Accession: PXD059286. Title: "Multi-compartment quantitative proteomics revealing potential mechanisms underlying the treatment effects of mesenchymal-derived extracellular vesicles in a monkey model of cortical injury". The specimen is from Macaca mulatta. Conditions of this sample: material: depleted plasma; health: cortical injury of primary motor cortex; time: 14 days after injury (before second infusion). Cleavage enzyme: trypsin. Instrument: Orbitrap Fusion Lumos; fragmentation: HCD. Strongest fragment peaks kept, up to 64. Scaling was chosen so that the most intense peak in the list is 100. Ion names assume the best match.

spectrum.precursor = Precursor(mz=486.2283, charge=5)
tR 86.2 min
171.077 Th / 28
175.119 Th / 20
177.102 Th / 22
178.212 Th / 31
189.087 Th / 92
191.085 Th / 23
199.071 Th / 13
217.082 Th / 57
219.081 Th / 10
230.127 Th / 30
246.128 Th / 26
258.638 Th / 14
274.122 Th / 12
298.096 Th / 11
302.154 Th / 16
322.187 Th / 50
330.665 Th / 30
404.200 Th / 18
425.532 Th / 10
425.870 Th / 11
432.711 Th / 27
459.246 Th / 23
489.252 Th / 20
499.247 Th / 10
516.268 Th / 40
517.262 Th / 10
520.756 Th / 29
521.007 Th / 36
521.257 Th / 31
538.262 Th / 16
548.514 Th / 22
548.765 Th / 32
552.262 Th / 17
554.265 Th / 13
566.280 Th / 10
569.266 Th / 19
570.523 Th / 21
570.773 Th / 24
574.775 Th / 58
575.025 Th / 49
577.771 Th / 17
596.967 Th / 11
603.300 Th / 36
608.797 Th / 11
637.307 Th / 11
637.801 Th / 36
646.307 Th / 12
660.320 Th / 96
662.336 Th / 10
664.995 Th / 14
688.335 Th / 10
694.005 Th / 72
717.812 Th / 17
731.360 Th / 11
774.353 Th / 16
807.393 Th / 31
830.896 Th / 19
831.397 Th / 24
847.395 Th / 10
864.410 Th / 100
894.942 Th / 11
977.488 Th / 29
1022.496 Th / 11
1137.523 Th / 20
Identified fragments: y8 = 864.410, y6 = 660.320, int SE-CO = 189.087, y18(3+) = 694.005, int SE = 217.082, y2 = 322.187, y4 = 516.268, y5 = 603.300, y11(2+) = 637.801, y7 = 807.393, y3(2+) = 230.127, y6(2+) = 330.665, y9 = 977.488, y8(2+) = 432.711, int LC[Carbamidomethyl]-CO = 246.128, y14(2+) 13C = 831.397, y3 = 459.246, a2 = 191.085, y1 = 175.119, y9(2+) = 489.252, y10 = 1137.523, y14(2+) = 830.896, y10(2+) = 569.266, y7(2+) = 404.200, y12(2+) = 717.812, y13(2+) = 774.353, y5(2+) = 302.154, y17(3+) = 664.995, y4(2+) = 258.638, int SE-H2O = 199.071, y14(3+) = 554.265, int LC[Carbamidomethyl] = 274.122, y11(3+) 13C = 425.870, int C[Carbamidomethyl]H = 298.096, y15(3+) = 596.967, y15(2+) = 894.942, y11(3+) = 425.532, b2 = 219.081
Top hit: MSESGFKLLC[Carbamidomethyl]HC[Carbamidomethyl]LGFGSGHFR
ID confidence: 99%
Molecular formula: C106H159N31O29S3 | Theoretical neutral mass: 2426.1082 Da | Precursor error: -1.3 ppm | Intensity explained: 67% | Residues whose order the peaks leave open: M1-S2, G5-F6